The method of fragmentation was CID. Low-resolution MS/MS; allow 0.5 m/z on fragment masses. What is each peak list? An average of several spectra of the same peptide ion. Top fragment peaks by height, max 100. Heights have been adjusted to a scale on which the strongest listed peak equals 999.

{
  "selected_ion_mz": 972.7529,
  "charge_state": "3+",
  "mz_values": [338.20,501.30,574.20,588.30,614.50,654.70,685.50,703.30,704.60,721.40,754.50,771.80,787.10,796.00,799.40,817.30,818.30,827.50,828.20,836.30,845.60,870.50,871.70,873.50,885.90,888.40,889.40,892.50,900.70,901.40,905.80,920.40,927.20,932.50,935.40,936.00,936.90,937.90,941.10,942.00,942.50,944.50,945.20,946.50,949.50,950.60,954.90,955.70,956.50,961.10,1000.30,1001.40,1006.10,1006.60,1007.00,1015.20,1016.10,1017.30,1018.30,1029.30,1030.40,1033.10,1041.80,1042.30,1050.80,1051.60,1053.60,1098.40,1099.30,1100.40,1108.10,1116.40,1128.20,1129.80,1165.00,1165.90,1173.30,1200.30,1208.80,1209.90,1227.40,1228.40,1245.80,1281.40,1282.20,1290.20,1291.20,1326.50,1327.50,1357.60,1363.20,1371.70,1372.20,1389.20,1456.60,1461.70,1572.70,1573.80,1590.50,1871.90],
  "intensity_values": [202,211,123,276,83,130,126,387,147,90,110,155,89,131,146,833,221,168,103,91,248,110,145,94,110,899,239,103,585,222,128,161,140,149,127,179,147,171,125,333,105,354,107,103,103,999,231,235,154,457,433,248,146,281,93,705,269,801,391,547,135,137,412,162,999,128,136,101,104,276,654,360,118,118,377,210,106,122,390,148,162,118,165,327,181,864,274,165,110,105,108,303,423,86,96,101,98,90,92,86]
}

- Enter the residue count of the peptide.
  Residues: 24.

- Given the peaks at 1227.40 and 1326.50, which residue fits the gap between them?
  The spacing of 99.10 matches valine (V), whose residue mass is 99.07.

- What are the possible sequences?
  NYHENLEEPTVESEEVEANDSYYR
Confidence: firm, 99%

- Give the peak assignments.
  b18^2+ = 1050.80, b16^2+ = 950.60, y7 = 888.40, b22^2+ = 1290.20, y6 = 817.30, y8 = 1017.30, b17^2+ = 1015.20, b15^2+ = 900.70, b8 = 1029.30, y8 M+1 = 1018.30, b21^2+ = 1208.80, y5 = 703.30, b20^2+ = 1165.00, y9 = 1116.40, y16^2+ = 944.50, b23^2+ = 1371.70, y4 = 588.30, y14^2+ = 845.60, y7 M+1 = 889.40, y6 M+1 = 818.30, y3 = 501.30, y2 = 338.20, b14-18^2+ = 827.50, b11 = 1326.50, b10 = 1227.40, b13^2+ = 771.80, b17-18^2+ = 1006.10, b8 M+1 = 1030.40, y13^2+ = 796.00, b10 M+1 = 1228.40, b11 M+1 = 1327.50, y11-17 = 1357.60, y12 = 1461.70, y13 = 1590.50, b14^2+ or y14-18^2+ = 836.30